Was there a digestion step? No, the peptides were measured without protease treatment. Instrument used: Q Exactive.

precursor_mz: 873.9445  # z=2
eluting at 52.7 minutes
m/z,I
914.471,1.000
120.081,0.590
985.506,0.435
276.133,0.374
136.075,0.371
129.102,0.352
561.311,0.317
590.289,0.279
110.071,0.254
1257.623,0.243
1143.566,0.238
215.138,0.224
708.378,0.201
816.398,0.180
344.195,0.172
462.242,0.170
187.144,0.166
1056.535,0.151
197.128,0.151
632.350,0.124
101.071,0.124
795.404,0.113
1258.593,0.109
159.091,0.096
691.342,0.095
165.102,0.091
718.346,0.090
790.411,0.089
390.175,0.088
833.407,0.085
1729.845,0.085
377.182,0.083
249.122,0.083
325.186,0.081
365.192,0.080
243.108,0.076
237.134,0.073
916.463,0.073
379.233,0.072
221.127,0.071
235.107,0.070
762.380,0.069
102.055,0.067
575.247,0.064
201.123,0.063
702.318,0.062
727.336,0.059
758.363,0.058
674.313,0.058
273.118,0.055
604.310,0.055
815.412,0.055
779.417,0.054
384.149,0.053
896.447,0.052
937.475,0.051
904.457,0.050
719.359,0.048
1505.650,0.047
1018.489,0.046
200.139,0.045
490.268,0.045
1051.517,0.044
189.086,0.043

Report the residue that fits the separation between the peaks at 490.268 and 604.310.
With a residue mass of 114.043, asparagine (N) matches the gap of 114.042.

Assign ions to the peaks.
101.071: immonium Q | 102.055: y1-H2O | 110.071: immonium H | 120.081: immonium F | 187.144: a2 | 189.086: y2-H2O | 197.128: b2-H2O | 215.138: b2 | 221.127: int(TF-CO) | 235.107: int(FS) | 237.134: int(HV) | 243.108: int(QN) | 249.122: int(TF) | 273.118: int(NSA) | 276.133: int(FQ) | 325.186: int(PVQ) | 344.195: b3-H2O | 365.192: int(VQH) | 377.182: int(TFQ) | 390.175: int(FQN) | 462.242: int(PVQH) | 490.268: b4 | 561.311: int(PVQHV) | 590.289: y5 | 604.310: b5 | 674.313: b6-NH3 | 691.342: b6 | 708.378: int(PVQHVF) | 718.346: y6 | 758.363: y14-NH3++ | 762.380: b7 | 815.412: b8-H2O | 816.398: b8-NH3 | 833.407: b8 | 896.447: y8-H2O | 914.471: y8 | 985.506: y9 | 1056.535: y10 | 1143.566: y11 | 1257.623: y12

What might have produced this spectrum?
ITFQNSAAPVQHVFST
Probability: 0.99
Alternative assignments: n/a

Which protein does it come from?
Galectin-9 (Lgals9, O08573), residues 144 to 159.

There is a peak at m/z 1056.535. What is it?
m/z 1056.535: y10, the last 10 residues (AAPVQHVFST), charge 1+.

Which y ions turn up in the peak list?
y5, y6, y8, y9, y10, y11 and y12.

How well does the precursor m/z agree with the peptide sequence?
The theoretical value, m/z 873.9441, yields a relative error of +0.4 ppm.